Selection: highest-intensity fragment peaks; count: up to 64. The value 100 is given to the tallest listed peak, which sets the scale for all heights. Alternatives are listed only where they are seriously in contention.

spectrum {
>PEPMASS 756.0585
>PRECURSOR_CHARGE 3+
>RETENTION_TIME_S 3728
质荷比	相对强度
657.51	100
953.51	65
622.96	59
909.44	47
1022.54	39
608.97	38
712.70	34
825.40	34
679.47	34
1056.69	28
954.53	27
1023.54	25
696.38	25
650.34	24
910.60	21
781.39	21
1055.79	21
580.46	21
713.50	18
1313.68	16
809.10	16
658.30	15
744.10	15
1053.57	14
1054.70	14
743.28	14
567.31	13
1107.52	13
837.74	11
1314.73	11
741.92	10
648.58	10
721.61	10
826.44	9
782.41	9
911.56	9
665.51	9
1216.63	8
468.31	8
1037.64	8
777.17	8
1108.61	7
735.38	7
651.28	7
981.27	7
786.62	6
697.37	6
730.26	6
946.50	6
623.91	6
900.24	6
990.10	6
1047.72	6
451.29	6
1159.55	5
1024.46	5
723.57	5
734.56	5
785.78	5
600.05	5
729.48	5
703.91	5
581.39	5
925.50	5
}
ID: [TMTpro]-YVEEQPGHLQMGFASIR 99%
Precursor mass error: -0.0 ppm
Share of listed intensity explained: 73%
Cleavages seen: 14 of 16
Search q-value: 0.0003
Peak assignments:
- y6, 650.34
- y7, 781.39
- y8, 909.44
- y9, 1022.54
- y10, 1159.55
- y10++, 580.46
- y11, 1216.63
- y11++, 608.97
- y12, 1313.68
- y12++, 657.51
- y13++, 721.61
- b1, 468.31
- b2, 567.31
- b3, 696.38
- b4, 825.40
- b5, 953.51
- b7, 1107.52
- b8++, 622.96
- b9++, 679.47
- b10++, 743.28
- b11++, 809.10
- b12++, 837.74
- b14++, 946.50
- b15++, 990.10
- b10-H2O++, 734.56
- b16-H2O++, 1037.64
- a5, 925.50
- y6 iso1, 651.28
- b3 iso1, 697.37
- y7 iso1, 782.41
- b4 iso1, 826.44
- y8 iso1, 910.60
- b5 iso1, 954.53
- y9 iso1, 1023.54
- b7 iso1, 1108.61
- y12 iso1, 1314.73

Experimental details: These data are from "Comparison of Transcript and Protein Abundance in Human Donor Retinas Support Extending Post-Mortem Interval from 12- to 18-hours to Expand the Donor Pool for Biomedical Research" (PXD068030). The sample was obtained from Homo sapiens. Proteolysis was carried out with trypsin. The peptide ions were fragmented by CID; the mass spectrometer was Orbitrap Eclipse. Fragments were measured at unit resolution, so match them within 0.5 m/z.